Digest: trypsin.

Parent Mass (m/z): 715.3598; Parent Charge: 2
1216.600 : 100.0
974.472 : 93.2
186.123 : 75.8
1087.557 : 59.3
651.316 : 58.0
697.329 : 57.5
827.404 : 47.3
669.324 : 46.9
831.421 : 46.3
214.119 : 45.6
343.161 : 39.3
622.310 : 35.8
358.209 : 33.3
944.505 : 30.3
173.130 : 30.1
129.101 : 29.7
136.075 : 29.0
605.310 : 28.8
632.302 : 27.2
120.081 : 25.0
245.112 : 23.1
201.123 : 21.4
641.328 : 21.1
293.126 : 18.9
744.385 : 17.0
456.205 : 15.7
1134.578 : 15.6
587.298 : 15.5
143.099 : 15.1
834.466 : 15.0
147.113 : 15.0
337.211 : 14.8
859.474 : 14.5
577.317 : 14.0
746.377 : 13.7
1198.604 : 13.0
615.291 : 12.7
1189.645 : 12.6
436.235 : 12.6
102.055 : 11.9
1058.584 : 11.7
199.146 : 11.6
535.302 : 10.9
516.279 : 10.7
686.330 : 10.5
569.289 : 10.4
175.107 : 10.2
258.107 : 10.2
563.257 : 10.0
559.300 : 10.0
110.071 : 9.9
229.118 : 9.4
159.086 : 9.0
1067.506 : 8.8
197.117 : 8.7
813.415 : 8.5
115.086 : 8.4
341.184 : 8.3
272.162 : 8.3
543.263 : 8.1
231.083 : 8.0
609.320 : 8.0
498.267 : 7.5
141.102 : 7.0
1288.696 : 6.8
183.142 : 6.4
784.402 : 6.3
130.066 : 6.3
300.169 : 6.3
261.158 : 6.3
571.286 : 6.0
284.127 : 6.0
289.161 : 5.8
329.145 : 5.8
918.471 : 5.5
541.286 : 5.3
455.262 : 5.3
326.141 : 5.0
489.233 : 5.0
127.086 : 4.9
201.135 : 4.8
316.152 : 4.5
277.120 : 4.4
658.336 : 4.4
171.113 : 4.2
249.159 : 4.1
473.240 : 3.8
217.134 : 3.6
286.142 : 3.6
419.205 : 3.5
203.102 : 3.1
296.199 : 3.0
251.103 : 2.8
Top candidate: NVELFEYVFNR, almost certain, 99%
Modifications: none
Precursor mass error: +0.9 ppm
Intensity explained: 35%
Cleavages seen: 8 of 10
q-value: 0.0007
Precursor neutral mass: 1428.705 Da
Residues the ladder does not order: E6-Y7, N10-R11
Peak annotations:
mz,ion
102.055,E immonium
120.081,F immonium
136.075,Y immonium
186.123,a2
214.119,b2
289.161,y2
343.161,b3
419.205,y3-NH3
436.235,y3
535.302,y4
658.336,y10(2+)
827.404,y6
974.472,y7
1087.557,y8
1216.600,y9